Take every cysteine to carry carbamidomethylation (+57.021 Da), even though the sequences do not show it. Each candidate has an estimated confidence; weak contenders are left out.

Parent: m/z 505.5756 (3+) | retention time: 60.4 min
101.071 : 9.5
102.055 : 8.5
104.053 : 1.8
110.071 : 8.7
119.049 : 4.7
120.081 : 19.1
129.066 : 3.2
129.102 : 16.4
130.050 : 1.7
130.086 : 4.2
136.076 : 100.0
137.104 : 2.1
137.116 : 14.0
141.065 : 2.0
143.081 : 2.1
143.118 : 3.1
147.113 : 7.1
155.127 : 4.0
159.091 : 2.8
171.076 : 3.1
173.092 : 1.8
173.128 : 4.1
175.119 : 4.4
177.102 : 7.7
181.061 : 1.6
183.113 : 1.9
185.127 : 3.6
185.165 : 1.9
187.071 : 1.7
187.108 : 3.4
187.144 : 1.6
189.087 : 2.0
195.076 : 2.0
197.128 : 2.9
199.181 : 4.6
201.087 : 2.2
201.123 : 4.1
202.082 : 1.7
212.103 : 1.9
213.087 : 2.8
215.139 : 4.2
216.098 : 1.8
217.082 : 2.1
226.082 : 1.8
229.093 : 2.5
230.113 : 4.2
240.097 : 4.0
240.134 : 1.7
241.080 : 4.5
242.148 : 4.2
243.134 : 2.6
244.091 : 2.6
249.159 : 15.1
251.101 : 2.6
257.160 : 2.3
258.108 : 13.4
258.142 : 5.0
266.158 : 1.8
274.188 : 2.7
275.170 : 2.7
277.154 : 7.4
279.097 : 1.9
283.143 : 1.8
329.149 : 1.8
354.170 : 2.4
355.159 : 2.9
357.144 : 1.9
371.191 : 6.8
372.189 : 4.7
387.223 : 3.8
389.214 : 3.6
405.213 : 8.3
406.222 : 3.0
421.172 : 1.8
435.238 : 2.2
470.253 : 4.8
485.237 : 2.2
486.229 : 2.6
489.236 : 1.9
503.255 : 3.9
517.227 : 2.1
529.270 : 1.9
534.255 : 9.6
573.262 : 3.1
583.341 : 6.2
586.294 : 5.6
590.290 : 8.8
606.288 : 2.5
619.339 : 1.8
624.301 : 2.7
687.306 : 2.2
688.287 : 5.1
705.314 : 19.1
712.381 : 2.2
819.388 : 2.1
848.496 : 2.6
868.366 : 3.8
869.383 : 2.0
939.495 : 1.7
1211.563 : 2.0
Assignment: YLQEIYN(deam)SNNQK
Confidence in the match: 0.99
Modified residues: deamidation on N7
Chemical formula: C66H99N17O24
Explained intensity: 58%
Cleavages seen: 9 of 11
Taxon: Homo sapiens
Measured neutral mass: 1513.705 Da
Stretches of unproven order: Y1-L2, I5-Y6
Peak annotations: 101.071 = Imm-Q | 102.055 = Imm-E | 129.102 = y1-H2O | 130.086 = y1-NH3 | 136.076 = Imm-Y | 147.113 = y1 | 202.082 = SN internal | 215.139 = EI-CO internal | 229.093 = NN internal | 230.113 = QE-CO internal | 240.097 = QE-H2O internal | 242.148 = LQ internal | 243.134 = EI internal | 249.159 = a2 | 251.101 = YN(deam)-CO internal | 257.160 = y2-H2O | 258.108 = QE internal | 258.142 = y2-NH3 | 275.170 = y2 | 277.154 = b2 | 279.097 = YN(deam) internal | 371.191 = LQE internal | 372.189 = y3-NH3 | 389.214 = y3 | 405.213 = b3 | 486.229 = y4-NH3 | 503.255 = y4 | 517.227 = b4-NH3 | 534.255 = b4 | 573.262 = y5-NH3 | 590.290 = y5 | 687.306 = y6-H2O | 688.287 = y6-NH3 | 705.314 = y6

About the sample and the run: The origin of the sample is Homo sapiens. Sample conditions: material: breast tumour tissue (FFPE) spiked with super-SILAC mix. Digestion protease: trypsin. Fragmentation = HCD.